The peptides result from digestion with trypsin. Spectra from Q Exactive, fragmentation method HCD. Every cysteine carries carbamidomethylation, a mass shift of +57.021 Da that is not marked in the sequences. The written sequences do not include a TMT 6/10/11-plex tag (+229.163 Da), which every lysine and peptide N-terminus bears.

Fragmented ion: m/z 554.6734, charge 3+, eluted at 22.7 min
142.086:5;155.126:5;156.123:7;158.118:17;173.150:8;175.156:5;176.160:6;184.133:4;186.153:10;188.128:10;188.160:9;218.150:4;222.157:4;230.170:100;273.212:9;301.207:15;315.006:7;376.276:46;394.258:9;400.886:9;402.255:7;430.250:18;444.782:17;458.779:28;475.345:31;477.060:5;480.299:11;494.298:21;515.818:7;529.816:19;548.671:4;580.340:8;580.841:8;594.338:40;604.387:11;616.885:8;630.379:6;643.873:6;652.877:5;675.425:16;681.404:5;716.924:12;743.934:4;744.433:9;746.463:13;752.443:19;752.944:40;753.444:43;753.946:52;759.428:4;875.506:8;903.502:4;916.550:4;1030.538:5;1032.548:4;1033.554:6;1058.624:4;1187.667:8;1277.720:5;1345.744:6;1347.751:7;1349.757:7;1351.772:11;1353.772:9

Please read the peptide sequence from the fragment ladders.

Taking the precursor at m/z 554.6734 with its charge of 3+, we get a neutral mass of 1660.998 Da.

Starting from water plus a proton (19.018), the y series reads from the C-terminus:
y1 376.276: +357.258 = K(+229.16)
y2 475.345: +99.069 = V
y3 604.387: +129.042 = E
y4 675.425: +71.038 = A
y5 746.463: +71.038 = A
y6 875.506: +129.043 = E
Subtracting the last y ion from MH+: 786.50 = a gap, left open

b ladder, starting at 1.007 for a proton, read from the N-terminus:
b1 301.207: +300.200 = A with the terminal +229.16
b2 430.250: +129.043 = E
b4 916.550: +486.300 = a mass that would fit E + K(+229.16)
b6 1058.624: +142.074 = maybe A + A
b7 1187.667: +129.043 = E
The last b ion falls 456.33 short of MH+ minus water, which corresponds to a mass that would fit K(+229.16) + V

b 430.250 plus y 875.506 differs from the neutral mass plus two protons by 357.26 = K(+229.16)

Assigned peptide AEKEAAEVK, theoretical mass 1660.997 Da.

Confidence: confident
Identified fragments: 230.170 = tag ion, 376.276 = y1, 594.338 = b7++, 475.345 = y2, 458.779 = b4++, 494.298 = b5++, 529.816 = b6++, 430.250 = b2, 675.425 = y4, 301.207 = b1, 746.463 = y5, 604.387 = y3, 273.212 = a1, 394.258 = b3++, 616.885 = y7++, 875.506 = y6, 1187.667 = b7, 402.255 = a2, 643.873 = b8++, 681.404 = y8++, 1058.624 = b6, 916.550 = b4, 548.671 = precursor-H2O+++